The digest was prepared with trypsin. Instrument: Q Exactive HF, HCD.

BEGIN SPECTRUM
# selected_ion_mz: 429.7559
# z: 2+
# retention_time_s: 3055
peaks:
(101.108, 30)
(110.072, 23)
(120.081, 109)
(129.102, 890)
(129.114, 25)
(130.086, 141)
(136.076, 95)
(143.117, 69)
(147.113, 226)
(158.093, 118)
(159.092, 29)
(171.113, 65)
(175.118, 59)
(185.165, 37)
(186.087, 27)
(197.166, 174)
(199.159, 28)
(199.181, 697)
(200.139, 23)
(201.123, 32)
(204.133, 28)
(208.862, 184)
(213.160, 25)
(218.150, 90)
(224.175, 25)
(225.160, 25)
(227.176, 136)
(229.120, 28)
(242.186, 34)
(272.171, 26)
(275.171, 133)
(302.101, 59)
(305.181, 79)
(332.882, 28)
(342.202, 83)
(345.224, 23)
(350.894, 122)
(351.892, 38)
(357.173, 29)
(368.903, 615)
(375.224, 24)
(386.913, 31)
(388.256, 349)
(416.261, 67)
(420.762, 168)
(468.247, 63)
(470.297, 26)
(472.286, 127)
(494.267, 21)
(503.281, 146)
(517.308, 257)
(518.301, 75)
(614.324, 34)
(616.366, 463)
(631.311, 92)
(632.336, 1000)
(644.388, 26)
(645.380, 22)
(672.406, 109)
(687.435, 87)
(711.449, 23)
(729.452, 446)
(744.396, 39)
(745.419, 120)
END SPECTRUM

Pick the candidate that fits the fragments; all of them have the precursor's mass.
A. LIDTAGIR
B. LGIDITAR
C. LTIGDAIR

Answer: A
Series b and y, matched ions: 8 for A, 3 for B and 2 for C.

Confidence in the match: almost certain, 99%
Peak identities:
- immonium R, 129.11
- y1-NH3, 158.09
- y1, 175.12
- a2, 199.18
- b2, 227.18
- b3, 342.20
- y3, 345.22
- y4, 416.26
- y5, 517.31
- y6-H2O, 614.32
- y6, 632.34
- y7, 745.42
Further peaks fit a co-eluting peptide: KLLDLGAK/2 at m/z 429.28, with y1 147.11, y2 218.15, b2 242.19, y3 275.17, y4 388.26, b4 470.30, y5 503.28, y6 616.37, y7 729.45